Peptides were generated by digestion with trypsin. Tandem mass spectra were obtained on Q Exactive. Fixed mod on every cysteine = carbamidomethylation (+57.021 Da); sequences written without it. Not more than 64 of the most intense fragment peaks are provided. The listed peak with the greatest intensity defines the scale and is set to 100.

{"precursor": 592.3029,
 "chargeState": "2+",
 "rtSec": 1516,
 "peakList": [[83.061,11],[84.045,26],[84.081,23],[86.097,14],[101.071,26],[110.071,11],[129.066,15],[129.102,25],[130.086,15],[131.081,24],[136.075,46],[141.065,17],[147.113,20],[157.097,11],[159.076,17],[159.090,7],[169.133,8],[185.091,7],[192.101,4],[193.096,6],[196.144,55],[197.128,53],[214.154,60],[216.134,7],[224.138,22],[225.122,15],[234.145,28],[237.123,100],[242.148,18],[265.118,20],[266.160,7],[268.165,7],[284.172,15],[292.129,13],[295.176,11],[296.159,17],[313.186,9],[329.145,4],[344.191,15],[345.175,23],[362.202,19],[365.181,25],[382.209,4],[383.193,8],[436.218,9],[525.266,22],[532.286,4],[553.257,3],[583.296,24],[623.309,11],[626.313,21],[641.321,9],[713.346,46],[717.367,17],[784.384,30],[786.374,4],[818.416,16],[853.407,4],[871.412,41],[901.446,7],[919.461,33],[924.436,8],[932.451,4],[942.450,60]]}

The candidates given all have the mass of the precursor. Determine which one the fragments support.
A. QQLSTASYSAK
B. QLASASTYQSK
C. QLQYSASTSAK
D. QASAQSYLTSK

Answer: B
Matching b and y ions: 2 for A, 11 for B, 3 for C and 2 for D.

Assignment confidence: 0.99
Identified fragments:
m/z 84.045: imm(Q-NH3)
m/z 84.081: imm(K-NH3)
m/z 86.097: imm(L/I)
m/z 101.071: a1
m/z 129.102: y1-H2O
m/z 130.086: y1-NH3
m/z 131.081: int(AS-CO)
m/z 136.075: imm(Y)
m/z 141.065: int(AS-H2O)
m/z 147.113: y1
m/z 159.076: int(AS)
m/z 214.154: a2
m/z 216.134: y2-H2O
m/z 224.138: b2-H2O
m/z 225.122: b2-NH3
m/z 234.145: y2
m/z 242.148: b2
m/z 292.129: int(YQ)
m/z 295.176: b3-H2O
m/z 296.159: b3-NH3
m/z 313.186: b3
m/z 344.191: y3-H2O
m/z 345.175: y3-NH3
m/z 362.202: y3
m/z 382.209: b4-H2O
m/z 383.193: b4-NH3
m/z 525.266: y4
m/z 583.296: prec-H2O^2
m/z 626.313: y5
m/z 641.321: b7-H2O
m/z 713.346: y6
m/z 784.384: y7
m/z 853.407: y8-H2O
m/z 871.412: y8
m/z 924.436: y9-H2O
m/z 932.451: b9-H2O
m/z 942.450: y9
Probably co-isolated: TYTTGQFTHK (2+), giving b2 265.118, y2 284.172, y4 532.286, y6 717.367, y7 818.416, y8 919.461